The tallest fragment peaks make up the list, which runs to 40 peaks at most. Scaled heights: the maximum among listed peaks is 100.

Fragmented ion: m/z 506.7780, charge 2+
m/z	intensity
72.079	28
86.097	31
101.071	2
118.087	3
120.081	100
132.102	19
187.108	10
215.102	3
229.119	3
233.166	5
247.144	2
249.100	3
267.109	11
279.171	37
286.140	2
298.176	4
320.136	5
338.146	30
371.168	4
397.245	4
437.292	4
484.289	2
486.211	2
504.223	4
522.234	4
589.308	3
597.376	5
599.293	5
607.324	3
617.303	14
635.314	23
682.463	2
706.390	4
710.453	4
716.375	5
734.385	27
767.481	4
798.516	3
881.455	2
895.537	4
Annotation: 72.079 = immonium V, 86.097 = immonium L/I, 120.081 = immonium F, 132.102 = y1, 247.144 = internal-VF, 249.100 = b2-H2O, 267.109 = b2, 279.171 = y2, 298.176 = internal-PSI, 320.136 = b3-H2O, 338.146 = b3, 397.245 = internal-PSIV, 504.223 = b5-H2O, 522.234 = b5, 607.324 = a6, 617.303 = b6-H2O, 635.314 = b6, 706.390 = a7, 716.375 = b7-H2O, 734.385 = b7, 881.455 = b8
Sequences that fit:
#1 EHAPSIVFI (confidence 99%)
Modified residues: none; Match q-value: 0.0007; Organism: Homo sapiens; Neutral mass: 1011.541 Da

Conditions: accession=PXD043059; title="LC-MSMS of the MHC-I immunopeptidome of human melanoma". Species sampled: Homo sapiens. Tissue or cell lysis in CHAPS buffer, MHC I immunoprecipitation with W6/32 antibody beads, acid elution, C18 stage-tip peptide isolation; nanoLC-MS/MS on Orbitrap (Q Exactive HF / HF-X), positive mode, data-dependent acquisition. Sample details: extract: MHC class I immunoprecipitated peptides. Undigested sample; no protease applied.